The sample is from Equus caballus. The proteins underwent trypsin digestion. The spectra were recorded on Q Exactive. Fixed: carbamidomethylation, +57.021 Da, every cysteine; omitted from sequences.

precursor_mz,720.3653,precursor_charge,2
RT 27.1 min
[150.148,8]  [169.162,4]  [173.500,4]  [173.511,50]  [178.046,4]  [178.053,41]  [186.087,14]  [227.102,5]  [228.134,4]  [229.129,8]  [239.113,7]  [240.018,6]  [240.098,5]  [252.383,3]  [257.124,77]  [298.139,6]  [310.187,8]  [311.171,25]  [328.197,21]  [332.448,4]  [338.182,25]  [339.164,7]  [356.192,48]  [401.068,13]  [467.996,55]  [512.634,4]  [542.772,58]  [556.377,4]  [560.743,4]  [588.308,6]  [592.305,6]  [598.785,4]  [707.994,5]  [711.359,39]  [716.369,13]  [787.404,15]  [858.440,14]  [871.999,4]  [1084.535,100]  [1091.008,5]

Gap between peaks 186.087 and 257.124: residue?
A gap of 71.037 fits alanine (A), residue mass 71.037.

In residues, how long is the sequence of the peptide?
It contains 15 residues.

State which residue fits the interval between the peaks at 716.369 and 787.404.
gap=71.035; residue=alanine (A); residue mass=71.037

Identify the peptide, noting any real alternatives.
QGAVPEAAGAGVQER
Conf.: secure

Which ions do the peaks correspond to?
588.308 = y_5, 716.369 = y_7, 787.404 = y_8, 858.440 = y_9, 1084.535 = y_11, 542.772 = y_11²⁺, 592.305 = y_12²⁺, 186.087 = b_2, 257.124 = b_3, 356.192 = b_4, 239.113 = b_3-H2O, 240.098 = b_3-NH3, 338.182 = b_4-H2O, 339.164 = b_4-NH3, 229.129 = a_3, 328.197 = a_4, 711.359 = precursor-H2O²⁺, 227.102 = internal PE, 228.134 = internal VQ, 298.139 = internal PEA